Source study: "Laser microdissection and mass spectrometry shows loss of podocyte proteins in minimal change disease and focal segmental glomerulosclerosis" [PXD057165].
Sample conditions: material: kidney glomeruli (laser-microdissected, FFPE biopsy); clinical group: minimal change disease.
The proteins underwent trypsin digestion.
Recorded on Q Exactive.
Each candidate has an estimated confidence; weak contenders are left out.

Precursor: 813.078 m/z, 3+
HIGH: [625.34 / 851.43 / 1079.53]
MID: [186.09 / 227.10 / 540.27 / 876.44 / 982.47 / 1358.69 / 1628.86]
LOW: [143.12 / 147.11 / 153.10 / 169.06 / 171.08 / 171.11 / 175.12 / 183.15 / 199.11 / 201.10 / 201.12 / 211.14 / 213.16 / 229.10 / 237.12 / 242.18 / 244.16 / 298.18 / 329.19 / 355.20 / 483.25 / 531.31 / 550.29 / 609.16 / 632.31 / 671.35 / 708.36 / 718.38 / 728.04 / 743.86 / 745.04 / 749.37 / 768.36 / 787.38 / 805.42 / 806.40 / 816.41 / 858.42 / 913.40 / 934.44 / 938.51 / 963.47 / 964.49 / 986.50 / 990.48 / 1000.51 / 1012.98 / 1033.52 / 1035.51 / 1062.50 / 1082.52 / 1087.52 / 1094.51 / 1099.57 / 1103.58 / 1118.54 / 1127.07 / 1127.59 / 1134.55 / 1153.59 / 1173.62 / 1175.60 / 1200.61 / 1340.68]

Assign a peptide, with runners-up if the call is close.
  GQPLSPEKYVTSAPMPEPQAPGR: firm

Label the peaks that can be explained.
- 1079.53: y10
- 851.43: y8
- 625.34: y6
- 1358.69: b13
- 186.09: b2
- 227.10: internal PE
- 540.27: y10^2
- 982.47: y9
- 201.10: internal PM-28
- 298.18: internal PLS
- 175.12: y1
- 329.19: y3
- 229.10: internal PM
- 355.20: internal PEK
- 1000.51: b9
- 211.14: internal PL
- 1340.68: b13-18
- 199.11: internal PE-28
- 550.29: b10^2
- 1062.50: y10-17
- 183.15: internal PL-28
- 1012.98: y19-17^2
- 169.06: b2-17
- 1099.57: b10
- 201.12: internal LS
- 718.38: internal PEKYVT

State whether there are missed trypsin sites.
1 skipped, after K8.

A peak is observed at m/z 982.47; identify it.
The annotation at m/z 982.47 is y9, which stands for the last 9 residues (MPEPQAPGR), charge 1+.